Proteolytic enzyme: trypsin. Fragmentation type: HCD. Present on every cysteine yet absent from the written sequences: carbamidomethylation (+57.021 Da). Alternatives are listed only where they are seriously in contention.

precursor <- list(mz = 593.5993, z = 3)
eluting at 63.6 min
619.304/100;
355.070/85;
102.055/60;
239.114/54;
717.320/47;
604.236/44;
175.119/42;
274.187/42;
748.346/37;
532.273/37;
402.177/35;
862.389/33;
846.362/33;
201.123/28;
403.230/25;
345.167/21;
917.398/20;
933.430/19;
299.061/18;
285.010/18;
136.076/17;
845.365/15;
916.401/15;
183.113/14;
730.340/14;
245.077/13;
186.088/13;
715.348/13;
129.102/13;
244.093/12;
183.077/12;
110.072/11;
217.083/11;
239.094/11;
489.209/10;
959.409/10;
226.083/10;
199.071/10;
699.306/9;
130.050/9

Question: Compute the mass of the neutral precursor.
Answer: 1777.776 Da. Working: subtract the proton mass 1.00728 from the m/z, then multiply by 3.

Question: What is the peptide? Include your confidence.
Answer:
#1 THYSN[+0.9840]IEANESEEVR (high, 99%)

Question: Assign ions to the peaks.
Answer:
* 102.055 = immonium E
* 110.072 = immonium H
* 136.076 = immonium Y
* 175.119 = y1
* 186.088 = int(AN)
* 199.071 = int(ES-H2O)
* 217.083 = int(ES)
* 226.083 = int(NE-H2O)
* 239.114 = b2
* 244.093 = int(NE)
* 274.187 = y2
* 402.177 = b3
* 403.230 = y3
* 489.209 = b4
* 532.273 = y4
* 604.236 = b5
* 619.304 = y5
* 699.306 = b6-H2O
* 717.320 = b6
* 730.340 = y6-H2O
* 748.346 = y6
* 845.365 = y7-NH3
* 846.362 = b7
* 862.389 = y7
* 916.401 = y8-NH3
* 917.398 = b8
* 933.430 = y8

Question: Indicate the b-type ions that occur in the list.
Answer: b2, b3, b4, b5, b6, b7 and b8.

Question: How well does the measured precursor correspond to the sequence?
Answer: Error +0.3 ppm vs. calculated m/z 593.5991.

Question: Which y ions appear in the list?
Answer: y1, y2, y3, y4, y5, y6, y7 and y8.